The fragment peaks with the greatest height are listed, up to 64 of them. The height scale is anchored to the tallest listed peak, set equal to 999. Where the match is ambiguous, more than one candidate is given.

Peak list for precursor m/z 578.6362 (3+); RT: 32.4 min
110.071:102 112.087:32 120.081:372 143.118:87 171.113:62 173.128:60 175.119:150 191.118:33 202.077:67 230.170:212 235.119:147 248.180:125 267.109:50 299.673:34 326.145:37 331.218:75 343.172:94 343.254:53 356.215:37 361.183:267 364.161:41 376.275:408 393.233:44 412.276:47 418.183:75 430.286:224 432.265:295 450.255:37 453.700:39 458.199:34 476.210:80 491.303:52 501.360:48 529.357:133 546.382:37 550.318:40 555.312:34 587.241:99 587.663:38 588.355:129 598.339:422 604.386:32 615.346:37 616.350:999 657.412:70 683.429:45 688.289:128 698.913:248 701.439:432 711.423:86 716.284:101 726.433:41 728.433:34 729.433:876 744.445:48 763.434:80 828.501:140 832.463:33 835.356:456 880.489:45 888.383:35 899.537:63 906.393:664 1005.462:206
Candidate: unidentified

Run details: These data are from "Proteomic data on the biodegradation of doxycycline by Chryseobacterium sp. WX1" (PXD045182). Taxonomy: Chryseobacterium sp. P567. Recorded for this sample: strain: WX1; material: cells; time: 24 h; medium: doxycycline degradation medium. Enzyme used for proteolysis: trypsin. Instrument: Orbitrap Exploris 480, HCD.